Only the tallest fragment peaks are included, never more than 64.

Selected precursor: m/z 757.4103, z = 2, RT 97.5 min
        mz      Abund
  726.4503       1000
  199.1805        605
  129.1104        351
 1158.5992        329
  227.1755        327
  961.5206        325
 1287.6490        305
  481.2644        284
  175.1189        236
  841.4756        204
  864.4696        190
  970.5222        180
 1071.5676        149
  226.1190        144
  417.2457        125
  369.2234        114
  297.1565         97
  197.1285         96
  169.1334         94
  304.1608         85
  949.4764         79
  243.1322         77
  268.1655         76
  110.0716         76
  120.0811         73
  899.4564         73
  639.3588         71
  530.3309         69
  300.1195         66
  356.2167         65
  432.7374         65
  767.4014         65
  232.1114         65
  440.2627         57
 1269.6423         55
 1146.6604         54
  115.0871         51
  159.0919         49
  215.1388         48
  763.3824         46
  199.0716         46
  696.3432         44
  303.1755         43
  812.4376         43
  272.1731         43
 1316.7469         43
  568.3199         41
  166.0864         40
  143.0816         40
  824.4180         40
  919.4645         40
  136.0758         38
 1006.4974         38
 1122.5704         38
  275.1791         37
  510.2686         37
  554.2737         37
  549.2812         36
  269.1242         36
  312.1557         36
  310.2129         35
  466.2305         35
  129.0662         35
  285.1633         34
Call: LLESTEDPVIIER (99%)
Modifications: none
Molecular formula: C66H112N16O24
Calculated mass: 1512.8035 Da
Error: +1.7 ppm
Bond coverage: 10 of 12
Taxon: Homo sapiens
Specificity: one end was not made by the enzyme
Residues the ladder does not order: P8-V9
Peaks accounted for:
175.12: y1
304.16: y2
417.25: y3
530.33: y4
726.45: y6
841.48: y7
970.52: y8
1071.57: y9
1158.60: y10
1287.65: y11
227.18: b2
356.22: b3
1269.64: y11-H2O
199.18: a2
169.13: int PV-CO
197.13: int PV
215.14: int LE-CO
243.13: int LE
310.21: int PVI
312.16: int DPV

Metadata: Source organism: Homo sapiens. The sample: material: brain tissue, entorhinal cortex; clinical group: Alzheimer's disease (Braak stage III-IV); extract: NAS-d3 chemical acetylation, unenriched peptides (global proteome and acetylome). Protein digestion was performed with trypsin. Spectra were acquired by HCD fragmentation; the instrument was Q Exactive HF.